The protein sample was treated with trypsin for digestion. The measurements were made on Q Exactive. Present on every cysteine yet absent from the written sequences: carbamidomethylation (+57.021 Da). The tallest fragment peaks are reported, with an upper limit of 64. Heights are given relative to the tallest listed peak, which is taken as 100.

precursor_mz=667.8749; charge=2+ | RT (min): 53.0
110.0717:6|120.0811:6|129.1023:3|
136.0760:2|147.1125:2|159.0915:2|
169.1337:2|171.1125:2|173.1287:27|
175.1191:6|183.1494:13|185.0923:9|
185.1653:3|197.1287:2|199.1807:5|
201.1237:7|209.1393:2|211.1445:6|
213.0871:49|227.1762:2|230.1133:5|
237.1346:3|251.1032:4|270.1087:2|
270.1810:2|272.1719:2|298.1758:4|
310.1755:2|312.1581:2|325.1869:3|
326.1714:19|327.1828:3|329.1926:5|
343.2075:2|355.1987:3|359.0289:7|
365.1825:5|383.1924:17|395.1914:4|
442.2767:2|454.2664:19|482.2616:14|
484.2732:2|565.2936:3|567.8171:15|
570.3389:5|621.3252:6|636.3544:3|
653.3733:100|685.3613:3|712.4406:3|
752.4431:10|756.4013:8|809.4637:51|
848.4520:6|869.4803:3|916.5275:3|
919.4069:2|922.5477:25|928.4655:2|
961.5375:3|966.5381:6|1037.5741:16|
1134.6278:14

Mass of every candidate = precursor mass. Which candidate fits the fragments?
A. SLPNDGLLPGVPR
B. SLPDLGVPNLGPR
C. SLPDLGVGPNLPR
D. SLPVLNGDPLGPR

Select B (SLPDLGVPNLGPR). How many b and y ions match? 7 for A, 13 for B, 11 for C and 9 for D.

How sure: 99%
Matched peaks:
| m/z | ion |
|---|---|
| 653.3733 | y6 |
| 809.4637 | y8 |
| 213.0871 | internal-PD |
| 173.1287 | a2 |
| 922.5477 | y9 |
| 326.1714 | internal-LPD |
| 383.1924 | internal-PDLG |
| 1037.5741 | y10 |
| 567.8171 | y11²⁺ |
| 1134.6278 | y11 |
| 482.2616 | internal-PDLGV |
| 183.1494 | internal-LP-CO |
| 752.4431 | y7 |
| 185.0923 | internal-PD-CO |
| 201.1237 | b2 |
| 211.1445 | internal-LP |
| 175.1191 | y1 |
| 329.1926 | y3 |
| 395.1914 | b4-H2O |
| 298.1758 | b3 |
| 325.1869 | internal-PNL |
| 565.2936 | b6-H2O |
| 442.2767 | y4 |
| 169.1337 | internal-VP-CO |
| 272.1719 | y2 |
| 197.1287 | internal-VP |
| 270.1810 | a3 |
| 171.1125 | internal-LG |